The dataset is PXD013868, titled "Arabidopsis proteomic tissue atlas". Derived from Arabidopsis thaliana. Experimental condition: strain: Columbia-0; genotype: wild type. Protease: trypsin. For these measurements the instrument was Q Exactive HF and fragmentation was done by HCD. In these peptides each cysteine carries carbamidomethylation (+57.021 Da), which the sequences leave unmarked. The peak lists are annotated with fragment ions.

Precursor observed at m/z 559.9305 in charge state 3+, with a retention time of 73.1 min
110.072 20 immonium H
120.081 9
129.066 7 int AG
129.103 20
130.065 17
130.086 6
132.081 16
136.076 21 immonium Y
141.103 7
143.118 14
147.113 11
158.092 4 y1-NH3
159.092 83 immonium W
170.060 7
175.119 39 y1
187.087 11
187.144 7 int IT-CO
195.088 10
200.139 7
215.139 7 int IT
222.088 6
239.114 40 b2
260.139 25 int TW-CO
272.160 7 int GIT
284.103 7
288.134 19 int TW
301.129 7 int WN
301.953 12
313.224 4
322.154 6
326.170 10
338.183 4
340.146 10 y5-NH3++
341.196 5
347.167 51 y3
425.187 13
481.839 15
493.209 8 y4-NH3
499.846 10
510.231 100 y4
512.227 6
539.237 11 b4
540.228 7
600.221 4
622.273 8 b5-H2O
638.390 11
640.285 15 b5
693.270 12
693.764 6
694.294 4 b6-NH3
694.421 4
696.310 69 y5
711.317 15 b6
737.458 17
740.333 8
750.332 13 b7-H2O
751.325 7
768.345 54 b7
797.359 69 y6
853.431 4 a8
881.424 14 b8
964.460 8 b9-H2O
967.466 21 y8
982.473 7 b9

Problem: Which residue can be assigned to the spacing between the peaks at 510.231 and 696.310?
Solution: The distance between the peaks is 186.079, which fits the residue mass of tryptophan (W), 186.079.

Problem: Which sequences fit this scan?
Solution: THWNTAGITWYGDR (0.99)
Probably co-isolated: AKIPLDVIWNDDDHM(ox)DGHK (4+, m/z 559.52): y1 147.113, b2 200.139, b3 313.224, y3 341.196, b6 638.390, b7 737.458